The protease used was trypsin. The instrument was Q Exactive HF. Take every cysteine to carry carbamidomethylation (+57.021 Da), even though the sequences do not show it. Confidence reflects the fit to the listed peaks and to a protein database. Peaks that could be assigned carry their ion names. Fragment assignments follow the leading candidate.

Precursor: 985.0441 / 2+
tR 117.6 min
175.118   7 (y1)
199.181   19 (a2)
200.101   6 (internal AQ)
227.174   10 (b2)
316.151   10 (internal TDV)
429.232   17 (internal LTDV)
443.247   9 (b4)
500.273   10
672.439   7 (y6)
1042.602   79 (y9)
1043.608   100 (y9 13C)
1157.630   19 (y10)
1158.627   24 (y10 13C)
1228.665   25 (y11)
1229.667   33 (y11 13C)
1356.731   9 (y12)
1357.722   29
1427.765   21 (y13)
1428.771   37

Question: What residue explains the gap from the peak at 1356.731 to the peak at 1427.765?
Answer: The peaks are 71.034 apart, matching alanine (A) with residue mass 71.037.

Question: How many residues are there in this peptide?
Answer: 18 residues.

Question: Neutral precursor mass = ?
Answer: First m/z − 1.00728, then × 2: 1968.074 Da.

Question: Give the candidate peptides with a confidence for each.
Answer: ILTDVAQADPSWSIALLR
Certainty: 99%

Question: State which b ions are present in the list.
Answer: b2 and b4.

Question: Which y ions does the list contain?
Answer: y1, y6, y9, y10, y11, y12 and y13.